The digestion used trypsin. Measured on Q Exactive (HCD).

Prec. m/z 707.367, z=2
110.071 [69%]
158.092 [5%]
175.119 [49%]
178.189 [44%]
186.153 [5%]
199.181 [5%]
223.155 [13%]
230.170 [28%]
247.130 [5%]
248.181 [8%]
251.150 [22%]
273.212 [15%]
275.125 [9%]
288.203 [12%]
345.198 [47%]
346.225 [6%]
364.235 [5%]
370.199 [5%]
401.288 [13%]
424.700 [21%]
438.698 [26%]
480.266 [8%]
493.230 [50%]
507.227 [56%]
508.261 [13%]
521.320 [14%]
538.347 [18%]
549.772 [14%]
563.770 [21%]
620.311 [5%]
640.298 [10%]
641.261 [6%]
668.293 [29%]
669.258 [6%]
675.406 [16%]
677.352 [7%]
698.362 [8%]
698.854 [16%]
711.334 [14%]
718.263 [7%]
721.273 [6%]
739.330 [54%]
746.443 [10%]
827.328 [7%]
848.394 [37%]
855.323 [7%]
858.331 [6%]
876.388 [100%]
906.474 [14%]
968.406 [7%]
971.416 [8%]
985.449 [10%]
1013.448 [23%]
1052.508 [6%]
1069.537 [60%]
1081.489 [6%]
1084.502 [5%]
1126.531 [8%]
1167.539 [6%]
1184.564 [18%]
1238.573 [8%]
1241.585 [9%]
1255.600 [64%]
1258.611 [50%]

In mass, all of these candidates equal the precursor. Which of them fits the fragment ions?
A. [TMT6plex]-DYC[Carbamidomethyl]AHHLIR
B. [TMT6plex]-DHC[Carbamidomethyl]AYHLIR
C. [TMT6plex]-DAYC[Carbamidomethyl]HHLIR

[TMT6plex]-DYC[Carbamidomethyl]AHHLIR, choice A.

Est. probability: 99%
Interpreted peaks: y1 (175.119) | y2 (288.203) | y3 (401.288) | y4 (538.347) | y5 (675.406) | y6 (746.443) | y7 (906.474) | y8 (1069.537) | b1 (345.198) | b2 (508.261) | b3 (668.293) | b4 (739.330) | b5 (876.388) | b5^2 (438.698) | b6 (1013.448) | b6^2 (507.227) | b7 (1126.531) | b7^2 (563.770) | b8^2 (620.311) | y1-17 (158.092) | y4-17 (521.320) | y8-17 (1052.508) | a2 (480.266) | a3 (640.298) | a4 (711.334) | a5 (848.394) | a6 (985.449) | p-18^2 (698.362) | p-17^2 (698.854) | internal HL-28 (223.155) | internal HH-28 (247.130) | internal HL (251.150) | internal HH (275.125) | internal HLI (364.235) | H immonium (110.071) | intact tag (230.170)